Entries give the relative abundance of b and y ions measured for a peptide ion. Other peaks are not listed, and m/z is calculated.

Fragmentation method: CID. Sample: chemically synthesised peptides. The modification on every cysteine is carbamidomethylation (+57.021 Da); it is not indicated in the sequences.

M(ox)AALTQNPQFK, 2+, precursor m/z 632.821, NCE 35
219.080 ... 360 "b_2"
290.117 ... 380 "b_3"
294.181 ... 20 "y_2"
381.201 ... 10 "y_6++"
403.201 ... 220 "b_4"
431.725 ... 40 "y_7++"
488.267 ... 110 "y_8++"
504.249 ... 190 "b_5"
519.293 ... 40 "y_4"
523.785 ... 60 "y_9++"
559.304 ... 30 "y_10++"
746.350 ... 10 "b_7"
761.394 ... 60 "y_6"
843.403 ... 10 "b_8"
862.442 ... 999 "y_7"
975.526 ... 739 "y_8"
1046.563 ... 380 "y_9"
1117.600 ... 60 "y_10"
1118.530 ... 20 "b_10"

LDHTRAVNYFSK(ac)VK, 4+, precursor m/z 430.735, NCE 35
147.113 ... 10 "y_1"
183.592 ... 10 "b_3++"
217.467 ... 10 "y_5+++"
229.118 ... 30 "b_2"
246.181 ... 40 "y_2"
252.163 ... 50 "y_4++"
325.697 ... 70 "y_5++"
342.859 ... 20 "y_8+++"
357.517 ... 30 "b_9+++"
366.177 ... 10 "b_3"
397.219 ... 639 "b_7++"
407.229 ... 450 "y_6++"
416.287 ... 110 "y_3"
418.572 ... 30 "y_10+++"
454.241 ... 160 "b_8++"
492.253 ... 250 "b_12+++"
497.940 ... 10 "y_12+++"
503.319 ... 999 "y_4"
525.276 ... 50 "b_13+++"
535.773 ... 719 "b_9++"
536.283 ... 799 "y_13+++"
609.307 ... 90 "b_10++"
650.387 ... 50 "y_5"
652.823 ... 50 "b_11++"

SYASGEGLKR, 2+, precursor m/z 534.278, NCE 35
175.119 ... 127 "y_1"
251.103 ... 408 "b_2"
303.214 ... 56 "y_2"
322.140 ... 155 "b_3"
330.195 ... 56 "y_6++"
373.711 ... 338 "y_7++"
409.172 ... 999 "b_4"
416.298 ... 70 "y_3"
466.193 ... 14 "b_5"
473.319 ... 352 "y_4"
490.762 ... 225 "y_9++"
595.236 ... 28 "b_6"
602.362 ... 98 "y_5"
659.383 ... 436 "y_6"
746.416 ... 647 "y_7"
765.341 ... 28 "b_8"
817.453 ... 703 "y_8"
893.436 ... 42 "b_9"

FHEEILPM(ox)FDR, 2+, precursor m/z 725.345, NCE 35
285.135 ... 460 "b_2"
290.146 ... 10 "y_2"
397.697 ... 10 "y_6++"
414.177 ... 220 "b_3"
437.214 ... 20 "y_3"
543.220 ... 190 "b_4"
584.250 ... 20 "y_4"
638.289 ... 40 "b_10++"
651.811 ... 360 "y_10++"
656.304 ... 490 "b_5"
681.302 ... 999 "y_5"
769.388 ... 759 "b_6"
794.387 ... 559 "y_6"
866.441 ... 20 "b_7"
907.471 ... 250 "y_7"
1013.476 ... 20 "b_8"
1036.513 ... 340 "y_8"
1160.544 ... 10 "b_9"
1165.556 ... 759 "y_9"
1275.571 ... 40 "b_10"

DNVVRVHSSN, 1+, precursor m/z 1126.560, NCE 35
584.315 ... 40 "b_5"
683.383 ... 20 "b_6"
897.490 ... 40 "y_8"
907.474 ... 30 "b_8"
994.506 ... 679 "b_9"
1011.533 ... 999 "y_9"

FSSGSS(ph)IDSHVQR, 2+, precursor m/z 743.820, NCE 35
235.108 ... 20 "b_2"
303.178 ... 609 "y_2"
379.161 ... 40 "b_4"
402.246 ... 170 "y_3"
427.728 ... 50 "y_7++"
466.193 ... 30 "b_5"
511.227 ... 10 "y_8++"
539.305 ... 200 "y_4"
543.200 ... 100 "b_10++"
554.743 ... 20 "y_9++"
583.253 ... 200 "y_10++"
626.337 ... 999 "y_5"
633.192 ... 40 "b_6"
656.764 ... 30 "b_12++"
670.286 ... 170 "y_12++"
854.448 ... 160 "y_7"
861.303 ... 110 "b_8"
948.335 ... 20 "b_9"
1021.446 ... 60 "y_8"
1085.394 ... 90 "b_10"
1165.500 ... 50 "y_10"
1184.462 ... 470 "b_11"
1252.532 ... 40 "y_11"
1312.521 ... 110 "b_12"
1339.564 ... 90 "y_12"

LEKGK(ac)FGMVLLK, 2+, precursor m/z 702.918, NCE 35
243.134 ... 20 "b_2"
260.197 ... 50 "y_2"
371.229 ... 30 "b_3"
373.281 ... 70 "y_3"
428.250 ... 30 "b_4"
467.247 ... 10 "b_8++"
472.349 ... 50 "y_4"
489.296 ... 10 "y_8++"
516.781 ... 20 "b_9++"
573.323 ... 70 "b_10++"
581.854 ... 999 "y_10++"
598.356 ... 150 "b_5"
603.390 ... 30 "y_5"
629.865 ... 30 "b_11++"
646.376 ... 150 "y_11++"
660.411 ... 170 "y_6"
745.424 ... 110 "b_6"
802.446 ... 30 "b_7"
807.480 ... 290 "y_7"
933.486 ... 40 "b_8"
977.585 ... 100 "y_8"
1032.555 ... 110 "b_9"
1034.607 ... 589 "y_9"
1145.639 ... 140 "b_10"
1162.702 ... 100 "y_10"
1258.723 ... 170 "b_11"

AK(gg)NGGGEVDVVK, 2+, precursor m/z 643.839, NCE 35
246.181 ... 80 "y_2"
300.148 ... 10 "b_6++"
314.182 ... 290 "b_2"
345.250 ... 120 "y_3"
401.719 ... 80 "y_8++"
414.204 ... 10 "b_8++"
428.225 ... 270 "b_3"
430.230 ... 150 "y_9++"
460.277 ... 160 "y_4"
485.247 ... 50 "b_4"
487.251 ... 20 "y_10++"
521.252 ... 60 "b_10++"
542.268 ... 70 "b_5"
559.345 ... 190 "y_5"
570.786 ... 290 "b_11++"
599.290 ... 130 "b_6"
608.320 ... 280 "y_11++"
688.388 ... 40 "y_6"
728.332 ... 90 "b_7"
745.409 ... 270 "y_7"
802.430 ... 160 "y_8"
827.401 ... 90 "b_8"
859.452 ... 949 "y_9"
942.428 ... 120 "b_9"
973.495 ... 999 "y_10"
1041.496 ... 150 "b_10"
1140.564 ... 160 "b_11"

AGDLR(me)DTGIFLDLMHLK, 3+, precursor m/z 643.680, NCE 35
199.132 ... 20 "y_3++"
244.093 ... 20 "b_3"
260.197 ... 70 "y_2"
321.194 ... 80 "y_5++"
357.177 ... 40 "b_4"
378.707 ... 90 "y_6++"
397.256 ... 130 "y_3"
400.698 ... 90 "b_8++"
435.249 ... 220 "y_7++"
457.241 ... 180 "b_9++"
508.784 ... 939 "y_8++"
527.294 ... 110 "b_5"
528.296 ... 370 "y_4"
530.775 ... 370 "b_10++"
565.326 ... 160 "y_9++"
587.317 ... 260 "b_11++"
593.836 ... 170 "y_10++"
701.372 ... 170 "b_13++"
701.874 ... 70 "y_12++"
743.368 ... 100 "b_7"
756.407 ... 999 "y_6"
766.893 ... 70 "b_14++"
786.932 ... 50 "y_13++"
800.390 ... 400 "b_8"
835.422 ... 410 "b_15++"
843.474 ... 220 "y_14++"
869.491 ... 699 "y_7"
891.964 ... 330 "b_16++"
900.987 ... 150 "y_15++"
913.474 ... 869 "b_9"
929.498 ... 30 "y_16++"
1016.560 ... 390 "y_8"
1060.542 ... 220 "b_10"
1173.626 ... 30 "b_11"
1288.653 ... 40 "b_12"
1532.778 ... 30 "b_14"

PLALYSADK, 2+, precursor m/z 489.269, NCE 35
211.144 ... 260 "b_2"
262.140 ... 60 "y_2"
282.181 ... 180 "b_3"
333.177 ... 20 "y_3"
395.265 ... 90 "b_4"
420.209 ... 70 "y_4"
558.329 ... 30 "b_5"
583.272 ... 250 "y_5"
645.361 ... 10 "b_6"
696.356 ... 220 "y_6"
716.398 ... 160 "b_7"
767.393 ... 999 "y_7"
831.425 ... 50 "b_8"
880.477 ... 130 "y_8"

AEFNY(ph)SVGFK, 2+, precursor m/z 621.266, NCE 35
201.087 ... 50 "b_2"
294.181 ... 10 "y_2"
348.155 ... 20 "b_3"
351.203 ... 70 "y_3"
450.271 ... 20 "y_4"
462.198 ... 20 "b_4"
521.226 ... 999 "y_8++"
537.303 ... 70 "y_5"
585.747 ... 30 "y_9++"
705.228 ... 30 "b_5"
780.333 ... 90 "y_6"
891.328 ... 20 "b_7"
894.376 ... 170 "y_7"
948.350 ... 10 "b_8"
1041.444 ... 220 "y_8"
1095.418 ... 30 "b_9"